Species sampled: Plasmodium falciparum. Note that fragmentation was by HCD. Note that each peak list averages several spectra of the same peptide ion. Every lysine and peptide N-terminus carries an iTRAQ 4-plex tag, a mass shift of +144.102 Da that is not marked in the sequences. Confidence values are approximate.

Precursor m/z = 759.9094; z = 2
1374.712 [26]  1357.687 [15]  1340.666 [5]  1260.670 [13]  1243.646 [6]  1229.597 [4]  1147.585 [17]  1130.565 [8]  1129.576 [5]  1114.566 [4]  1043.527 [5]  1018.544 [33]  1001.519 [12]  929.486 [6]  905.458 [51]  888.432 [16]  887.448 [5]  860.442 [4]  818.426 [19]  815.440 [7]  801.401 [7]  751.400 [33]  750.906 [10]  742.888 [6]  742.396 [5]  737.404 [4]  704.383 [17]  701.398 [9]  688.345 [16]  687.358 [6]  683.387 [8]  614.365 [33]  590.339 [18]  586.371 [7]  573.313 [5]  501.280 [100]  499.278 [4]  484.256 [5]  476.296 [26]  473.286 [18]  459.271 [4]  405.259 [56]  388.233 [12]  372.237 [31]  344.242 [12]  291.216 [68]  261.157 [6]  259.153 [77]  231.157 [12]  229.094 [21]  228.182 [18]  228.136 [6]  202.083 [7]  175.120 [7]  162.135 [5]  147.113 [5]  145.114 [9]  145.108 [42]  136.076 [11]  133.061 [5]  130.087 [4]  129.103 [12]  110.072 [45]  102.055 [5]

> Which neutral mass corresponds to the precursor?
The expression (m/z − 1.00728) × 2 evaluates to 1517.804 Da.

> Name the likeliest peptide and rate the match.
NLELSNNNANK
Assignment confidence: 99%

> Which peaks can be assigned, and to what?
imm. E: 102.055
tag ion: 145.108
SN internal: 202.083
NN internal: 229.094
a1: 231.157
b1: 259.153
y1: 291.216
a2: 344.242
b2: 372.237
y2-NH3: 388.233
y2: 405.259
y3-NH3: 459.271
a3: 473.286
y3: 476.296
b3-NH3: 484.256
b3: 501.280
y4-NH3: 573.313
a4: 586.371
y4: 590.339
b4: 614.365
b5-H2O: 683.387
y5-NH3: 687.358
b5: 701.398
y5: 704.383
precursor-H2O²⁺: 750.906
precursor-NH3²⁺: 751.400
y6-NH3: 801.401
b6: 815.440
y6: 818.426
y7-H2O: 887.448
y7-NH3: 888.432
y7: 905.458
b7: 929.486
y8-NH3: 1001.519
y8: 1018.544
b8: 1043.527
b9: 1114.566
y9-H2O: 1129.576
y9-NH3: 1130.565
y9: 1147.585
y10-NH3: 1243.646
y10: 1260.670

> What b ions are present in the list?
b1, b2, b3, b4, b5, b6, b7, b8 and b9.

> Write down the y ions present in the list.
y1, y2, y3, y4, y5, y6, y7, y8, y9 and y10.

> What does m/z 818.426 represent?
m/z 818.426 represents y6, namely the last 6 residues (NNNANK), charge 1+.